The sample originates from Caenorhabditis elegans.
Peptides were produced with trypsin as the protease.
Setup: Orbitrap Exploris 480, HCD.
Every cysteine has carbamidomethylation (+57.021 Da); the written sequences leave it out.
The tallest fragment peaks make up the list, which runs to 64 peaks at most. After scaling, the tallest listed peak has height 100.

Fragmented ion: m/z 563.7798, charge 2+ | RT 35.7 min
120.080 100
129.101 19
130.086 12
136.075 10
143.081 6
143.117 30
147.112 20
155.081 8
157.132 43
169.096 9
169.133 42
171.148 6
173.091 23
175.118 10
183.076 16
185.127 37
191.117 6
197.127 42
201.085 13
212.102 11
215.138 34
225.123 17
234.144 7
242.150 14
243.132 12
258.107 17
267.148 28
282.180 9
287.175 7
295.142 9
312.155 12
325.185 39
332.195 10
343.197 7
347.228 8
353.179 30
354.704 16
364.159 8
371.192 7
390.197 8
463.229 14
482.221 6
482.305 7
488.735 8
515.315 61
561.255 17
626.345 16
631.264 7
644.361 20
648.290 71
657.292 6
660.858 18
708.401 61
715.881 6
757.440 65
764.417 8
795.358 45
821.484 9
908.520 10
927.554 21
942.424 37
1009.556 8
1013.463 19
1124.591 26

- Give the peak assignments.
  - 147.112: y1
- 390.197: y3
- 561.255: y5
- 648.290: y6
- 795.358: y7
- 942.424: y8
- 1013.463: y9
- 185.127: b2
- 332.195: b3
- 129.101: y1-H2O
- 130.086: y1-NH3
- 631.264: y6-NH3
- 157.132: a2
- 120.080: imm. F

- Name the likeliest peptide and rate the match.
  LAFFSGNNEK
How sure: confident
Alternatives: -

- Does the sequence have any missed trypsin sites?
  Missed sites: 0.

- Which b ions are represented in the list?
  b2 and b3.

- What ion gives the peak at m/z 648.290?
  m/z 648.290 is identified as y6, representing the last 6 residues (SGNNEK), charge 1+.